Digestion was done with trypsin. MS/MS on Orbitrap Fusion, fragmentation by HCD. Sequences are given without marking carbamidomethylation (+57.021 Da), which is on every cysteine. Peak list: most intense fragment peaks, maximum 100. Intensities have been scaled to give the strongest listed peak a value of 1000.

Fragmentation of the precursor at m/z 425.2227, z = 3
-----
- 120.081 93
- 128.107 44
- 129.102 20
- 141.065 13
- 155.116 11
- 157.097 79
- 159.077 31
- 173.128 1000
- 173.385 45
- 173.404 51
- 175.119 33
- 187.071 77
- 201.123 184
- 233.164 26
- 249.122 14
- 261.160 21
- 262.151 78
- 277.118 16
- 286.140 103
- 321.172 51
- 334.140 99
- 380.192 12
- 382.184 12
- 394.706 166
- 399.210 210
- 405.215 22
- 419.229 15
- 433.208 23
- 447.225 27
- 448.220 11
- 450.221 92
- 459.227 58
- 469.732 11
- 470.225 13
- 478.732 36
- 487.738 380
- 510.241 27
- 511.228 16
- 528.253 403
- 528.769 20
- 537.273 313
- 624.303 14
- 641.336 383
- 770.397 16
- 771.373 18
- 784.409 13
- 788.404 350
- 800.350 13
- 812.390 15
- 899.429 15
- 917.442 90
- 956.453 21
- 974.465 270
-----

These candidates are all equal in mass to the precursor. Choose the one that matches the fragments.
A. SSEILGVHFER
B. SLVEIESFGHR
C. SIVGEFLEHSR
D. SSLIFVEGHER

C, that is, SIVGEFLEHSR.

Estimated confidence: firm
Fragment ions:
173.128  a_2
528.253  y_4
641.336  y_5
487.738  y_8^2+
788.404  y_6
537.273  y_9^2+
974.465  y_8
399.210  y_3
201.123  b_2
394.706  y_6^2+
286.140  VGE internal
334.140  GEF internal
120.081  immonium F
450.221  y_7-18^2+
917.442  y_7
157.097  VG internal
262.151  y_2
187.071  GE internal
459.227  y_7^2+
321.172  y_5^2+
478.732  y_8-18^2+
175.119  y_1
159.077  GE-28 internal
447.225  GEFL internal
510.241  y_4-18
233.164  FL-28 internal
433.208  VGEF internal
956.453  y_8-18
261.160  FL internal
129.102  VG-28 internal
771.373  y_6-17
277.118  EF internal
770.397  y_6-18
511.228  y_4-17
899.429  y_7-18
249.122  EF-28 internal
380.192  LEH internal
382.184  y_3-17